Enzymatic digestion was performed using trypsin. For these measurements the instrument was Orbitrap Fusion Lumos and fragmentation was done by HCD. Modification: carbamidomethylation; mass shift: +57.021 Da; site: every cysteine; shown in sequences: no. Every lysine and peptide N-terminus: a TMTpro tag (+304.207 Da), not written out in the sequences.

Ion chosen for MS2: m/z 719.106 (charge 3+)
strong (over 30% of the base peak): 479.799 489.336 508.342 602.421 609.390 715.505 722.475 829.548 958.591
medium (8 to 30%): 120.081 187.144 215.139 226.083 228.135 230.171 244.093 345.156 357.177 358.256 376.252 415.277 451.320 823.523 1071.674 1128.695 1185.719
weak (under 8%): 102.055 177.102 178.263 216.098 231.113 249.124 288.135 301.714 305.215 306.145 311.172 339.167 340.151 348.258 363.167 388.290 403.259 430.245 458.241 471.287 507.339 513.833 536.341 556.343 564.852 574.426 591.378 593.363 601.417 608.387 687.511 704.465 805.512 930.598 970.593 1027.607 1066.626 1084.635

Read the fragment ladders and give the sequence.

Converting the precursor at m/z 719.106 (3+) to neutral mass gives 2154.296 Da.

y ladder from the C-terminus, baseline water + proton = 19.018:
y1 451.320: +432.302 = K(+304.21)
y2 508.342: +57.022 = G
y3 609.390: +101.048 = T
y4 722.475: +113.085 = L/I
y5 823.523: +101.048 = T
y6 970.593: +147.070 = F
y7 1027.607: +57.014 = G
y8 1084.635: +57.028 = G
Difference between MH+ and the last y ion: 1070.67 = a stretch that the mass alone does not identify

b fragments, read from the N-terminus, starting with one proton (1.007):
b1 376.252: +375.245 = A with the terminal +304.21
b2 489.336: +113.084 = L/I
b3 602.421: +113.085 = L/I
b4 715.505: +113.084 = L/I
b5 829.548: +114.043 = N
b6 958.591: +129.043 = E
b7 1071.674: +113.083 = L/I
b8 1128.695: +57.021 = G
b9 1185.719: +57.024 = G

The peptide comes out as ALLLNELGGFTLTGK, calculated mass 2154.291 Da. The steps do not tell L from I, so the letters chosen there are not shown by the ladders.

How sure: confident
Annotation: 602.421 -> b3, 508.342 -> y2, 609.390 -> y3, 715.505 -> b4, 958.591 -> b6, 489.336 -> b2, 829.548 -> b5, 722.475 -> y4, 823.523 -> y5, 120.081 -> imm F, 244.093 -> internal-NE, 451.320 -> y1, 228.135 -> internal-LN, 376.252 -> b1, 1071.674 -> b7, 1185.719 -> b9, 226.083 -> internal-NE-H2O, 187.144 -> internal-TL-CO, 357.177 -> internal-LNE, 1128.695 -> b8, 215.139 -> internal-TL, 1084.635 -> y8, 249.124 -> internal-FT, 288.135 -> internal-GFT-H2O, 363.167 -> internal-GGFT, 306.145 -> internal-GFT, 231.113 -> internal-FT-H2O, 305.215 -> tag ion, 930.598 -> a6, 102.055 -> imm E, 574.426 -> a3, 704.465 -> y4-H2O, 591.378 -> y3-H2O, 1066.626 -> y8-H2O, 216.098 -> internal-NE-CO, 805.512 -> y5-H2O, 687.511 -> a4, 970.593 -> y6, 403.259 -> y5-H2O 2+, 339.167 -> internal-LNE-H2O, 348.258 -> a1, 1027.607 -> y7